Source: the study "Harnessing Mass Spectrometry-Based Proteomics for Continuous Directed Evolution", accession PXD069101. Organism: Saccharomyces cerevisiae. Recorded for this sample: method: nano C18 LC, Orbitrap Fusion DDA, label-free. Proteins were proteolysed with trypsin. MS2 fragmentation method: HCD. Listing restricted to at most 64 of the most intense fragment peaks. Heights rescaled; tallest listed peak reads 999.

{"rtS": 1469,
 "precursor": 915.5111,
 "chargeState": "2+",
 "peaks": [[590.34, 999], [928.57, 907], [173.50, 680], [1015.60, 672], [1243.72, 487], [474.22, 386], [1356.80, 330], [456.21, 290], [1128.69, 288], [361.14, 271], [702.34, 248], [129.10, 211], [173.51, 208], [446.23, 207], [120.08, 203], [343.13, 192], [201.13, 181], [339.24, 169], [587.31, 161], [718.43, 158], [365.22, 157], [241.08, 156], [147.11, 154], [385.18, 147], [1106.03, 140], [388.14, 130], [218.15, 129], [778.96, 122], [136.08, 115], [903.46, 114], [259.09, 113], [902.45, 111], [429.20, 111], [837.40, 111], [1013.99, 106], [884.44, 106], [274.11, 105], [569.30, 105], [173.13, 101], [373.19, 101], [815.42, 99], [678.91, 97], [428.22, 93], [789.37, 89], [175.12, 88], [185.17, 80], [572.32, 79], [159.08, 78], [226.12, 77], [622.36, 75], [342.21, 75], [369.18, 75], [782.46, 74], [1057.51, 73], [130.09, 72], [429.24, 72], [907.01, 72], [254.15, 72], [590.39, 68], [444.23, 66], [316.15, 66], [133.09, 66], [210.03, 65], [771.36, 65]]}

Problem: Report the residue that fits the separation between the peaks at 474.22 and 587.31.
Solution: The difference is 113.09, which corresponds to leucine or isoleucine (L/I), residue mass 113.08.

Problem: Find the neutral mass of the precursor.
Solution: 1829.008 Da, where the mass equals 2 times (m/z − 1.00728).

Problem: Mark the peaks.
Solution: F immonium at 120.08; y1-H2O at 129.10; y1-NH3 at 130.09; y1 at 147.11; b2 at 159.08; y2-NH3 at 201.13; y2 at 218.15; PQ internal at 226.12; b3 at 274.11; DSL internal at 316.15; PIK internal at 339.24; LLD internal at 342.21; b4-H2O at 343.13; b4 at 361.14; y3 at 365.22; PQF internal at 373.19; DSLL internal at 429.24; PQFA internal at 444.23; a5 at 446.23; b5-H2O at 456.21; b5 at 474.22; b6-H2O at 569.30; b6 at 587.31; y5 at 590.34; y11++ at 622.36; y12++ at 678.91; b7 at 702.34; y6 at 718.43; y14++ at 778.96; b8 at 815.42; b9-H2O at 884.44; b9 at 902.45; b9 13C at 903.46; y8 at 928.57; y9 at 1015.60; y10 at 1128.69; y11 at 1243.72; y12 at 1356.80

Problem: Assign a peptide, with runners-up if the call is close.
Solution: {"ASDSLLDLSPIKPQFAK": "confident"}

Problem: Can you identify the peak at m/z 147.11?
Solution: What appears at m/z 147.11 is y1, namely the last residue (K), charge 1+.

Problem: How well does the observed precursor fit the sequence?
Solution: That is an error of +7.7 ppm, since the calculated m/z is 915.5040.

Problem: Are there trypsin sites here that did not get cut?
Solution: No, none.